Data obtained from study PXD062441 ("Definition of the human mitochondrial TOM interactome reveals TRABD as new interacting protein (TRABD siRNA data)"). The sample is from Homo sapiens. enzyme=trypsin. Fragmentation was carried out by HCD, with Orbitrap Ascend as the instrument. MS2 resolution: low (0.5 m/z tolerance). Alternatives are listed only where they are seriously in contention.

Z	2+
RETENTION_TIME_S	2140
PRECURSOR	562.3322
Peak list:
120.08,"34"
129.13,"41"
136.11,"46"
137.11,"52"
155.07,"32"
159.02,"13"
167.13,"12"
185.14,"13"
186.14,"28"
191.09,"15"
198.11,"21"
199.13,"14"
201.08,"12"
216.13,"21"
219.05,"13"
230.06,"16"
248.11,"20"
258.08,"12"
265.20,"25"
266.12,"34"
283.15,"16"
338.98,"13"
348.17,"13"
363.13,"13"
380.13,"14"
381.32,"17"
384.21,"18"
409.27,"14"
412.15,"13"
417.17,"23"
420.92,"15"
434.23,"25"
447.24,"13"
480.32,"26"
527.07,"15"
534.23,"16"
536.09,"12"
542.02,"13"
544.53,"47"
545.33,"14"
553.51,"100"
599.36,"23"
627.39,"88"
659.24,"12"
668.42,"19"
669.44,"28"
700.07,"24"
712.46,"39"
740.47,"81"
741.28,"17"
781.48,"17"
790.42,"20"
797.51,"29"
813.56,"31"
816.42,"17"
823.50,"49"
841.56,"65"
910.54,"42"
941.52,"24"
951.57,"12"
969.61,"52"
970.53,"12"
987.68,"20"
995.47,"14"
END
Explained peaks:
- precursor-H2O^2, 553.51
- b5, 627.39
- b6, 740.47
- b7, 841.56
- y1-H2O, 137.11
- b8, 969.61
- b7-H2O, 823.50
- imm(F), 120.08
- y1, 155.07
- b4, 480.32
- y2-H2O, 265.20
- a5, 599.36
- y3, 384.21
- a3, 381.32
- b6 M+1, 741.28
- y2, 283.15
- b3, 409.27
- b8 M+1, 970.53
- b8-H2O, 951.57
Top hit: R[Label:13C(6)15N(4)]LEAFLTQK[Label:13C(6)15N(2)]
Estimated probability: 99%
Elemental formula: C38[13C]12H84N8[15N]6O14 | Calculated mass: 1122.6516 Da | Mass error: -1.6 ppm | Bonds covered: 6 of 8 | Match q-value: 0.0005 | Measured neutral mass: 1122.650 Da | Order not fixed by the main ion series: R1-E3